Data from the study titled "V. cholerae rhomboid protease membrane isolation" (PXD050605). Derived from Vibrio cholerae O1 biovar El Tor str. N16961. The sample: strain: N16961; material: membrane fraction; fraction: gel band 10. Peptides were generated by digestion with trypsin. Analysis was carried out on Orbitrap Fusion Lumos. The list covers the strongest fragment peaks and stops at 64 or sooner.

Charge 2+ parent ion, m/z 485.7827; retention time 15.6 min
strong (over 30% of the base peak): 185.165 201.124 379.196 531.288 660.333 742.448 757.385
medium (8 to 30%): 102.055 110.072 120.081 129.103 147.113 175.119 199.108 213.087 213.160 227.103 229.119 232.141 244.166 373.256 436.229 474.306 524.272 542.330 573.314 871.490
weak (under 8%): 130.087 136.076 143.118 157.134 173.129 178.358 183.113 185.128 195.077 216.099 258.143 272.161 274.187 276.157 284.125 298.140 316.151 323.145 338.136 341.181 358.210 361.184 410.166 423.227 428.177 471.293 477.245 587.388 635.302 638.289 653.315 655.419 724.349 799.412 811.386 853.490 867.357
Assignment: VESIALNPK
Confidence: 99%
Alternative assignments: none found
Mods: none | Elemental formula: C43H75N11O14 | Calculated monoisotopic mass: 969.5495 Da | Intensity explained: 25% | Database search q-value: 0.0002 | Residues the ladder does not order: none
Explained peaks:
- imm E, 102.055
- y1-18, 129.103
- y1-17, 130.087
- y1, 147.113
- a2, 201.124
- b2, 229.119
- y2, 244.166
- internal-SIA, 272.161
- b3-18, 298.140
- b3, 316.151
- y3-17, 341.181
- y3, 358.210
- y4, 471.293
- y5, 542.330
- y6, 655.419
- y7, 742.448
- y8, 871.490
Probable co-eluting peptide: HGQISDDNITVVR, 3+, precursor 485.25. Ions: y1 175.119, y2 274.187, b3 323.145, y3 373.256, b4 436.229, y4 474.306, y5 587.388, b6 638.289, b8 867.357